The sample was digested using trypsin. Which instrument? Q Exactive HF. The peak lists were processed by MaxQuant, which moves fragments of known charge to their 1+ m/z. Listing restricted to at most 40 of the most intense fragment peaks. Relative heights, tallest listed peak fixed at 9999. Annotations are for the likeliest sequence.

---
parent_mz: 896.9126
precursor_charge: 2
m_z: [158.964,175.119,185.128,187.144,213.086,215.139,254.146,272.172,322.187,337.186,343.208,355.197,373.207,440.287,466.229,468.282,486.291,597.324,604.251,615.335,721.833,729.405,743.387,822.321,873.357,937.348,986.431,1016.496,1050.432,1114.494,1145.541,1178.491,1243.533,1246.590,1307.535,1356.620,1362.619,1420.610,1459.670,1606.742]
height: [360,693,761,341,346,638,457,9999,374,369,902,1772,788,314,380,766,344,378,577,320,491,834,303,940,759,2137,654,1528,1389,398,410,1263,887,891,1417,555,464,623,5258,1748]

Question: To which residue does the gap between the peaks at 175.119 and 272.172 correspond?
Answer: They sit 97.053 apart, and that matches proline (P) (residue mass 97.053).

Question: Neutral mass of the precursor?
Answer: A neutral mass of 1791.811 Da follows from (m/z − 1.00728) × 2.

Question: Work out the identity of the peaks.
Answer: 272.172 is y2, 937.348 is y8, 355.197 is b4-H2O, 1307.535 is y11, 1050.432 is y9, 1178.491 is y10, 822.321 is y7, 1246.590 is b12, 1243.533 is y11-CH4SO, 373.207 is b4, 468.282 is b5-H2O, 175.119 is y1, 986.431 is y9-CH4SO, 215.139 is int(LT), 1420.610 is y12, 604.251 is y5, 1356.620 is y12-CH4SO, 254.146 is b3-H2O, 1114.494 is y10-CH4SO, 597.324 is b6-H2O, 213.086 is int(DP), 486.291 is b5, 187.144 is int(LT-CO), 615.335 is b6, 743.387 is b7

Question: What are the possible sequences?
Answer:
1) TGLTLEQIDAM(ox)GC(cam)DPR (99%)

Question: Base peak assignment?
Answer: m/z 272.172 is identified as y2, representing the last 2 residues (PR), charge 1+.

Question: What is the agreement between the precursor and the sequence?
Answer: Referenced to the computed m/z of 896.9138, the error is -1.4 ppm.

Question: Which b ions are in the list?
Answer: b4, b5, b6, b7 and b12.